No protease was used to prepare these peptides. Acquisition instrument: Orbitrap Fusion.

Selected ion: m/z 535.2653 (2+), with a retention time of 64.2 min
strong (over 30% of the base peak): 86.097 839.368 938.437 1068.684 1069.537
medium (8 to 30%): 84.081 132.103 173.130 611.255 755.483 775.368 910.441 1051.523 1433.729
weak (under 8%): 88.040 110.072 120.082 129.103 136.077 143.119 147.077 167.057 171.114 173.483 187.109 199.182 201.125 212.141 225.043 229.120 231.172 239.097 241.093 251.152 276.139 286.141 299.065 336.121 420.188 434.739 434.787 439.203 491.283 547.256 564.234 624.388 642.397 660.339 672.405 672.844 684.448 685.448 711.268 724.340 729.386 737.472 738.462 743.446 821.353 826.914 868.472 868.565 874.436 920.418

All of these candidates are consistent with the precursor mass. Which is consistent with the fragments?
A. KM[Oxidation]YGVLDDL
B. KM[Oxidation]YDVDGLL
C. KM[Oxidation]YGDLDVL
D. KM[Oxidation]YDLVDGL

The answer is C.

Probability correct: 0.99
Fragment ions: immonium K-NH3 = 84.08, immonium L/I = 86.10, immonium D = 88.04, y1 = 132.10, immonium Y = 136.08, internal-DL-CO = 201.13, b2-CH4SO = 212.14, internal-DL = 229.12, y2 = 231.17, b2 = 276.14, internal-GDL = 286.14, internal-YGD = 336.12, b7++ = 420.19, b3 = 439.20, b5-CH4SO = 547.26, b5 = 611.26, b6-CH4SO = 660.34, b6 = 724.34, b7-CH4SO = 775.37, b7-H2O = 821.35, b7 = 839.37, b8-CH4SO = 874.44, a8 = 910.44, b8-H2O = 920.42, b8 = 938.44, p = 1069.54